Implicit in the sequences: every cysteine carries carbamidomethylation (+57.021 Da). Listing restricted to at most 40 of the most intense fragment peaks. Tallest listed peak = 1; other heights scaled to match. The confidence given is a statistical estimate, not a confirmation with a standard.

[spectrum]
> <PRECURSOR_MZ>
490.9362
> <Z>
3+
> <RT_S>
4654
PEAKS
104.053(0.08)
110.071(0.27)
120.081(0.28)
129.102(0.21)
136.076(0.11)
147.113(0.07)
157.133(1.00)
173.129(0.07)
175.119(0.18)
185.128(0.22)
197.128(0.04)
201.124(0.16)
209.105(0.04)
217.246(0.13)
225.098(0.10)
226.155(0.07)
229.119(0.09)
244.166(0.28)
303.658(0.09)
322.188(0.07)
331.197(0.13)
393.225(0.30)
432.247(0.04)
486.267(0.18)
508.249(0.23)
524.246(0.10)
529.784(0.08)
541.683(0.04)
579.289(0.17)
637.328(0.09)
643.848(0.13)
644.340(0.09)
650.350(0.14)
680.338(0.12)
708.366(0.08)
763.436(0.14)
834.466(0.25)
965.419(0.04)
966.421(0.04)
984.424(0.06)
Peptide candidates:
#1 ALDLSHALAFTSPK, probability 0.99
PTMs: none
Calculated mass: 1469.7878 Da
Bonds covered: 10 of 13
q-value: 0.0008
Observed mass: 1469.787 Da
Residues whose order the peaks leave open: A1-L2, D3-L4, A9-F10
Fragment ions:
immonium H	110.071
immonium F	120.081
y1-H2O	129.102
y1	147.113
a2	157.133
internal LS-CO	173.129
b2	185.128
internal LS	201.124
internal HA	209.105
internal SH	225.098
y2-H2O	226.155
internal LD	229.119
y2	244.166
internal HAL	322.188
y3	331.197
internal HALA	393.225
y4	432.247
y9++	486.267
y10++	529.784
b6	637.328
y6	650.350
b7	708.366
y7	763.436
y8	834.466

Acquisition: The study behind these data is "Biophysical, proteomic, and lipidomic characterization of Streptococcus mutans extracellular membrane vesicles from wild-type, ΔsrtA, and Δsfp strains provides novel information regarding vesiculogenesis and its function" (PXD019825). The sample comes from Streptococcus mutans serotype C. The proteins underwent trypsin digestion. The data come from Q Exactive HF.